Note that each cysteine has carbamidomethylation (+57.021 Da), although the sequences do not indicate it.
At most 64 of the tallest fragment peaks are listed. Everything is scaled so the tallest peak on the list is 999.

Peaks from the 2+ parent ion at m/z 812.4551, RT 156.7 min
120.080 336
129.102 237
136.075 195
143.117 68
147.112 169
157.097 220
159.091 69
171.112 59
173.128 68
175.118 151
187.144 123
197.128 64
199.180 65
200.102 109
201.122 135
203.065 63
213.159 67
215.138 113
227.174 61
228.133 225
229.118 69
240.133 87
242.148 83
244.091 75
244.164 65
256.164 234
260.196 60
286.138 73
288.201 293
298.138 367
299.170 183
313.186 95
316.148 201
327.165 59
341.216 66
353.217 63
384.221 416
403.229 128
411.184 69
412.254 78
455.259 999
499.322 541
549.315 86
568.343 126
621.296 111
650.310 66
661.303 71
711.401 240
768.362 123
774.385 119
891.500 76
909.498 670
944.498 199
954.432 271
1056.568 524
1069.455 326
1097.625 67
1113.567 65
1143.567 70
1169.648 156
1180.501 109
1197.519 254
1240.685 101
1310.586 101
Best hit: (carb)-LVQAIFPTPDPAALK
Estimated probability: 99%
Mods: carbamylation on the N-terminus
Elemental formula: C76H122N18O21
Theoretical neutral mass: 1622.9032 Da
Mass error: -4.6 ppm
Intensity explained: 55%
Stretches of unproven order: P7-T8, P9-D10, P11-A13
Labelled peaks: 147.112 -> y1 | 260.196 -> y2 | 499.322 -> y5 | 711.401 -> y7 | 909.498 -> y9 | 1056.568 -> y10 | 1169.648 -> y11 | 1240.685 -> y12 | 157.097 -> b1 | 256.164 -> b2 | 384.221 -> b3 | 455.259 -> b4 | 568.343 -> b5 | 129.102 -> a1 | 200.102 -> QA internal | 228.133 -> VQ internal | 240.133 -> PAA internal | 299.170 -> VQA internal | 313.186 -> QAI internal | 353.217 -> PAAL internal | 411.184 -> PTPD internal | 412.254 -> VQAI internal | 120.080 -> imm(F)

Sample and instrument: Derived from Homo sapiens. The peptides come from proteins digested with trypsin. Fragmented by HCD.